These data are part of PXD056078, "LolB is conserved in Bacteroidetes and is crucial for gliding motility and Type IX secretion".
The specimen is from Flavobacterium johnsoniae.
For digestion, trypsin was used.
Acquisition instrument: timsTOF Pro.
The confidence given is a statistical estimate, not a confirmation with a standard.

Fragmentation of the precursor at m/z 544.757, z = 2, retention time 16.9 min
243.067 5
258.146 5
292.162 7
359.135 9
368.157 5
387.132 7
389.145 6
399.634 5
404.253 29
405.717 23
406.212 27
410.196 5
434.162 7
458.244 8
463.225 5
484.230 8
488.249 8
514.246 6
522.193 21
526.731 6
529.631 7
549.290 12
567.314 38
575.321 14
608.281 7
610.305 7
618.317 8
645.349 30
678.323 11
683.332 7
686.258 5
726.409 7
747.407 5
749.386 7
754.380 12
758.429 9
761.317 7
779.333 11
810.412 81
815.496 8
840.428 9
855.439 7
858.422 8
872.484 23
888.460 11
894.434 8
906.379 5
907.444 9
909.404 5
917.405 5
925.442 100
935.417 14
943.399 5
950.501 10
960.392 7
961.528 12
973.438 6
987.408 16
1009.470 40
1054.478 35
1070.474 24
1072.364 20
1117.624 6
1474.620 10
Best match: YDGWYKEK 98%
Modified residues: none
Molecular formula: C52H69N11O15
Theoretical neutral mass: 1087.4975 Da
Intensity explained: 36%
Cleavages seen: 4 of 7
From protein: Putative MetA-pathway of phenol degradation (SAMN05444388_105168, A0A1M5NYD2)
Location: 292-299
Species: Flavobacterium johnsoniae
Measured neutral mass: 1087.499 Da
Fragment annotation:
y7+ 925.442
y6+ 810.412
y4+ 567.314
y3+ 404.253
y6++ 405.717
b4+ 522.193
y7-H2O+ 907.444
DGW internal 359.135
y7++ 463.225
y2-H2O+ 258.146